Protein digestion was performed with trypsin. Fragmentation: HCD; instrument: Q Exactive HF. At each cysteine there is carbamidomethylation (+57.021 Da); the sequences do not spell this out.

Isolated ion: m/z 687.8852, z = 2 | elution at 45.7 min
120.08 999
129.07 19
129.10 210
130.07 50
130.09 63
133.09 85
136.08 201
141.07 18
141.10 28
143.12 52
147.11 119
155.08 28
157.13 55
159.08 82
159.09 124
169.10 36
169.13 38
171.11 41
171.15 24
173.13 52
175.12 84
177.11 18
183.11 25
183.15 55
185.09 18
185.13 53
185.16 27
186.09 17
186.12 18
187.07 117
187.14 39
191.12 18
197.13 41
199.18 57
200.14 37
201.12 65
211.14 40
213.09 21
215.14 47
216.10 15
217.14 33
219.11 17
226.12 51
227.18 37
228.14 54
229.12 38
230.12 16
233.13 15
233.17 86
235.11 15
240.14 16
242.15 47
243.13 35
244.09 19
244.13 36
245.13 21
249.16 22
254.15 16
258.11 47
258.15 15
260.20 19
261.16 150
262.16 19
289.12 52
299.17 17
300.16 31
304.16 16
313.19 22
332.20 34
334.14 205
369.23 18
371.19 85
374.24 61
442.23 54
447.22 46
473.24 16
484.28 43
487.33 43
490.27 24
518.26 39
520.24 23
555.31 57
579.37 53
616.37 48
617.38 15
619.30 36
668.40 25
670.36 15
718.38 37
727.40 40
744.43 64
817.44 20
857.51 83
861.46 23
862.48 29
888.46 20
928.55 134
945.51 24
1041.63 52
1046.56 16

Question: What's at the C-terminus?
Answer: It is lysine (K).

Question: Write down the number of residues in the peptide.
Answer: A total of 12 residues.

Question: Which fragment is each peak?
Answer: 120.08 = immonium F; 129.10 = y1-H2O; 130.09 = y1-NH3; 147.11 = y1; 157.13 = int LA-CO; 159.08 = a2; 185.13 = int LA; 187.07 = b2; 191.12 = int AF-CO; 199.18 = int LI-CO; 200.14 = int IN-CO; 215.14 = int EL-CO; 219.11 = int AF; 227.18 = int LI; 228.14 = int IN; 242.15 = int IQ; 243.13 = int EL; 244.13 = y2-NH3; 258.11 = int QE; 261.16 = y2; 313.19 = int AIQ; 332.20 = int AFL; 334.14 = b3; 371.19 = int IQE; 374.24 = y3; 442.23 = int AIQE; 447.22 = b4; 484.28 = int IQEL; 487.33 = y4; 490.27 = a5; 518.26 = b5; 616.37 = y5; 727.40 = y6-NH3; 744.43 = y6; 857.51 = y7; 928.55 = y8; 1041.63 = y9

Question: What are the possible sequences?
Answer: {"DAFLAIQELINK": "99%"}